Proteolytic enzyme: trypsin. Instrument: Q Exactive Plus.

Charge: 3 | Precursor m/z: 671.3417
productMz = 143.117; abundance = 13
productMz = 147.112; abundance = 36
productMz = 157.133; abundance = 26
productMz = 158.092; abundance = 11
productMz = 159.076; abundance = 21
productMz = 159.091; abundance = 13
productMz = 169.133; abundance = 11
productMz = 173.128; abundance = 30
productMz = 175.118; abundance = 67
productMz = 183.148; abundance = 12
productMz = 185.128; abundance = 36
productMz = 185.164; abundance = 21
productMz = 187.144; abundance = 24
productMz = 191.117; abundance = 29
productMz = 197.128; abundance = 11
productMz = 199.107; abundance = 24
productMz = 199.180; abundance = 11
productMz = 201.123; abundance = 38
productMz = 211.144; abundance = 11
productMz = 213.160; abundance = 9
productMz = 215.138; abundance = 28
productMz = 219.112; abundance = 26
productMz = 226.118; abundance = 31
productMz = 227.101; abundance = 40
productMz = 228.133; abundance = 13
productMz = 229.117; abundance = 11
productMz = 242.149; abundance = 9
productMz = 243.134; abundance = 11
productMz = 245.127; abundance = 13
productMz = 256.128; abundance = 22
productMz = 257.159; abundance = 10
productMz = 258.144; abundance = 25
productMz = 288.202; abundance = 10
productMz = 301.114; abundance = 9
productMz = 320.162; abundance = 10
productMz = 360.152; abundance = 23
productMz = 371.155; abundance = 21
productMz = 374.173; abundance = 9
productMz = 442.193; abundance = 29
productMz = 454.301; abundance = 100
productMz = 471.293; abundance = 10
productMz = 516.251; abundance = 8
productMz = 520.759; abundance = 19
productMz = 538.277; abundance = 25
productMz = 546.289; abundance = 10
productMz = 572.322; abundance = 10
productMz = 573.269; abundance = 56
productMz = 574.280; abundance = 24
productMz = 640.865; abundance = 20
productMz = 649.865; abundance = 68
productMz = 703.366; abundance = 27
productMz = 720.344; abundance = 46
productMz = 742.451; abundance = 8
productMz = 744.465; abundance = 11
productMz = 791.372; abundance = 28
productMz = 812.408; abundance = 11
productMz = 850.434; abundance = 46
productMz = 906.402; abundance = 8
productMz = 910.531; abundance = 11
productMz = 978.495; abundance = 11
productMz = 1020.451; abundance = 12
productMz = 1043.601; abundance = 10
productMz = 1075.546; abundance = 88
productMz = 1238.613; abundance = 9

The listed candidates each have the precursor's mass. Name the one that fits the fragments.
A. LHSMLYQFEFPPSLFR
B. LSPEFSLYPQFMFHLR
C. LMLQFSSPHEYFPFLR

B (LSPEFSLYPQFMFHLR).

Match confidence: confident
Identified fragments: 1075.546 y8, 175.118 y1, 850.434 y6, 201.123 b2, 173.128 a2, 703.366 y5, 538.277 y8^2+, 574.280 b5, 158.092 y1-17, 978.495 y7, 288.202 y2, 572.322 y4, 546.289 a5, 1238.613 y9